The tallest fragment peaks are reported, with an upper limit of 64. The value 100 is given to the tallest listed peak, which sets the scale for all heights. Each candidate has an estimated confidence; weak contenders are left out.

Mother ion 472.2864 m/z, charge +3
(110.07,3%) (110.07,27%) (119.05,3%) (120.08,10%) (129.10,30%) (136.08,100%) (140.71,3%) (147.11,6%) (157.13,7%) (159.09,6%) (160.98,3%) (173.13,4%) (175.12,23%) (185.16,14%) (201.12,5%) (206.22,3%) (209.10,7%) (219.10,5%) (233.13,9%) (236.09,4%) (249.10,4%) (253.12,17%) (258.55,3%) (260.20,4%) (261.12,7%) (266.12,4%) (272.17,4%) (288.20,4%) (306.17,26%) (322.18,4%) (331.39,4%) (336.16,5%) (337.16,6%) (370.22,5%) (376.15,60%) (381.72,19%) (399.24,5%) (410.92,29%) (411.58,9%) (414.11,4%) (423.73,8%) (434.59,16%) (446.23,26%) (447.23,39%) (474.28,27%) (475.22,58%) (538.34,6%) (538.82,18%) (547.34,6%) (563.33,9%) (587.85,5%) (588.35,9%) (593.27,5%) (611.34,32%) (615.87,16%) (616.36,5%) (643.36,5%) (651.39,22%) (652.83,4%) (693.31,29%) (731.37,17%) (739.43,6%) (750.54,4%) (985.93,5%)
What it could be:
1. IAHQLIKHWIR: 99%
PTMs: none
Molecular formula: C67H107N21O13
Monoisotopic mass: 1413.8357 Da
Precursor error: +1.2 ppm
Intensity explained: 33%
Observed mass: 1413.837 Da
Ions assigned:
110.07	H immonium
157.13	a_2
159.09	W immonium
175.12	y_1
288.20	y_2
306.17	y_4²⁺
322.18	b_3
337.16	int(AHQ)
370.22	y_5²⁺
410.92	y_9³⁺
434.59	y_10³⁺
474.28	y_3
538.82	y_8-NH3²⁺
547.34	y_8²⁺
563.33	b_5
611.34	y_4
615.87	y_9²⁺
651.39	y_10²⁺
739.43	y_5

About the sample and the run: The biological material was derived from Homo sapiens. The spectra were recorded with HCD fragmentation.